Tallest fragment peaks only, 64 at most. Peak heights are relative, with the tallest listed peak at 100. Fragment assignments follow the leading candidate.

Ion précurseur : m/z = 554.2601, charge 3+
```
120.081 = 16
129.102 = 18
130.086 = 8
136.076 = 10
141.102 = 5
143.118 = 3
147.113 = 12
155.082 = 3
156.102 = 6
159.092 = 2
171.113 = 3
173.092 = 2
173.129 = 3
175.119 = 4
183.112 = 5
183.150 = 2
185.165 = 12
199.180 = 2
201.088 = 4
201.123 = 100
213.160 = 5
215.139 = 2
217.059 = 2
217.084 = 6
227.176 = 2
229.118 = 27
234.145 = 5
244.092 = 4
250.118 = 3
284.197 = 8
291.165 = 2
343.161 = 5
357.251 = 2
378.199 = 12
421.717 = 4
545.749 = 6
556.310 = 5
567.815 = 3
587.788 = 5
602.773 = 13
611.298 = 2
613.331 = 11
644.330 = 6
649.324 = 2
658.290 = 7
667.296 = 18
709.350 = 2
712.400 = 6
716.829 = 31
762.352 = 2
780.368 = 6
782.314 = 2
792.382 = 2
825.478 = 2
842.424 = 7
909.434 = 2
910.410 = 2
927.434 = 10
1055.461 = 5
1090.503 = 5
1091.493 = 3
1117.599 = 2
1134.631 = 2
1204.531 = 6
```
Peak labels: 120.081 [immonium F]; 129.102 [y1-H2O]; 130.086 [y1-NH3]; 136.076 [immonium Y]; 147.113 [y1]; 185.165 [int. IV-CO]; 201.123 [a2]; 213.160 [int. IV]; 229.118 [b2]; 234.145 [y2]; 244.092 [int. EN]; 291.165 [y3]; 343.161 [int. VEN]; 378.199 [y4]; 545.749 [y9(2+)]; 602.773 [y10(2+)]; 649.324 [y6]; 658.290 [y11-H2O(2+)]; 667.296 [y11(2+)]; 716.829 [y12(2+)]; 762.352 [y7-H2O]; 780.368 [y7]; 909.434 [y8-H2O]; 910.410 [y8-NH3]; 927.434 [y8]; 1090.503 [y9]; 1204.531 [y10]
Peptide matches:
1. DIVENYFMRDSGSK 0.99
Elemental formula: C71H109N19O25S; Monoisotopic mass: 1659.7563 Da; Intensity explained: 71%; Protein match: Transcription intermediary factor 1-beta (Trim28, Q62318); Species: Mus musculus; Neutral mass: 1659.758 Da; Order not fixed by the main ion series: D1-I2, R9-D10
Likely also present: GILLVGPPGTGK (2+), giving 171.113 [b2]; 284.197 [b3]; 556.310 [y6]; 613.331 [y7]; 712.400 [y8]; 825.478 [y9]

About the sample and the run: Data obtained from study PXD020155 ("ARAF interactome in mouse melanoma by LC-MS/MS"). The sample comes from Mus musculus. Recorded for this sample: strain: NRAS-mutated mouse melanoma cells; material: cultured melanoma cells; medium: HAM F-12 with 10% fetal bovine serum; extract: anti-ARAF immunoprecipitation, on-bead tryptic digest. Proteolysis was carried out with trypsin. Fragment spectra were generated by HCD and measured on Q Exactive HF-X.